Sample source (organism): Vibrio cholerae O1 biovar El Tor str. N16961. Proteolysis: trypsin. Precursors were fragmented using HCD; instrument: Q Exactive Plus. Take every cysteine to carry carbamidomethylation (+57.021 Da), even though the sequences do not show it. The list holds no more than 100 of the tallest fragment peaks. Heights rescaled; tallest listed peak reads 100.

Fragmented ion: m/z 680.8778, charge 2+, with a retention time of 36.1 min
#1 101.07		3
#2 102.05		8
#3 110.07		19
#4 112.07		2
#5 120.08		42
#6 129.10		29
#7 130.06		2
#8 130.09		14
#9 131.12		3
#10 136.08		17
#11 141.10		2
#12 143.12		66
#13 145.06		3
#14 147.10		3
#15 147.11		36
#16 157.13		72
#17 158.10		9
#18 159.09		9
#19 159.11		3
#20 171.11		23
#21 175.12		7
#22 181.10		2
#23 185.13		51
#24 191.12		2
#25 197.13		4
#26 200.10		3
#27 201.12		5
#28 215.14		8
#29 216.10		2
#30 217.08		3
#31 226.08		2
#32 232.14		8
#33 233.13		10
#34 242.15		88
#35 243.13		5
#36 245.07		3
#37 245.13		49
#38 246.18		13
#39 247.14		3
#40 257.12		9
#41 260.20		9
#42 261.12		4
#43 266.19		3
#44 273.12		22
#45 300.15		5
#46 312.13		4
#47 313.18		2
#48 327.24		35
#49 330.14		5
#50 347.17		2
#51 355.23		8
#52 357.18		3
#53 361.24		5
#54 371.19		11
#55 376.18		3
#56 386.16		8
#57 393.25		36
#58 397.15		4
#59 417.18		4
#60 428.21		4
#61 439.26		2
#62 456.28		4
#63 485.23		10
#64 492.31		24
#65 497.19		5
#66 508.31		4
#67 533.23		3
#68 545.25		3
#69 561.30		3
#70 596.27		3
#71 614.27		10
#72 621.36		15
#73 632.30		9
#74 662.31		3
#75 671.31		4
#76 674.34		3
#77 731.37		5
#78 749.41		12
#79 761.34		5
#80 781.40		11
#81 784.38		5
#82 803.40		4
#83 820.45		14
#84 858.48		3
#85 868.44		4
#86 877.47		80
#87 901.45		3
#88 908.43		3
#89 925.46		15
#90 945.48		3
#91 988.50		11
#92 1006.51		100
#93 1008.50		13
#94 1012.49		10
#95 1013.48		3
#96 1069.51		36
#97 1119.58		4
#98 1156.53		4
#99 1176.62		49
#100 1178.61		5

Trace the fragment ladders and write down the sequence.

A precursor at m/z 680.8778 with charge 2+ means a neutral mass of 1359.741 Da.

y ladder (C-terminus first), start = water + proton (19.018):
y1 147.11: +128.09 = K
y2 246.18: +99.07 = V
y3 393.25: +147.07 = F
y4 492.31: +99.06 = V
y5 621.36: +129.05 = E
y6 749.41: +128.05 = Q
y7 820.45: +71.04 = A
y8 877.47: +57.02 = G
y9 1006.51: +129.04 = E
y11 1176.62: +170.11 = perhaps A + V, or G + L/I (order unknown)
The whole peptide (MH+) lies 184.13 above the last y ion, matching perhaps A + L/I (order unknown)

Starting from a proton (1.007), the b series reads from the N-terminus:
b2 185.13: +184.12 = perhaps A + L/I (order unknown)
b3 242.15: +57.02 = G
b4 355.23: +113.08 = L/I

Result: [gap 184.12]GLEGAQEVFVK, incomplete where a mass is shown. Mass does not tell L from I, so L stands for either.

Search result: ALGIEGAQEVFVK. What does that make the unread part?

184.12: AL, 184.121 by calculation
Total: 1359.740 Da calculated, 1359.741 Da from the precursor.

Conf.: secure, 99%
Marked peaks:
| m/z | ion |
|---|---|
| 147.11 | y1 |
| 246.18 | y2 |
| 393.25 | y3 |
| 492.31 | y4 |
| 621.36 | y5 |
| 749.41 | y6 |
| 820.45 | y7 |
| 877.47 | y8 |
| 1006.51 | y9 |
| 1176.62 | y11 |
| 185.13 | b2 |
| 242.15 | b3 |
| 355.23 | b4 |
| 129.10 | y1-H2O |
| 130.09 | y1-NH3 |
| 988.50 | y9-H2O |
| 157.13 | a2 |
| 327.24 | a4 |
| 143.12 | int. LG-CO |
| 171.11 | int. LG |
| 200.10 | int. AQ |
| 215.14 | int. IE-CO |
| 243.13 | int. IE |
| 247.14 | int. VF |
| 257.12 | int. GAQ |
| 300.15 | int. GIE |
| 357.18 | int. QEV |
| 371.19 | int. IEGA |
| 376.18 | int. EVF |
| 386.16 | int. EGAQ |
| 101.07 | immonium Q |
| 102.05 | immonium E |
| 120.08 | immonium F |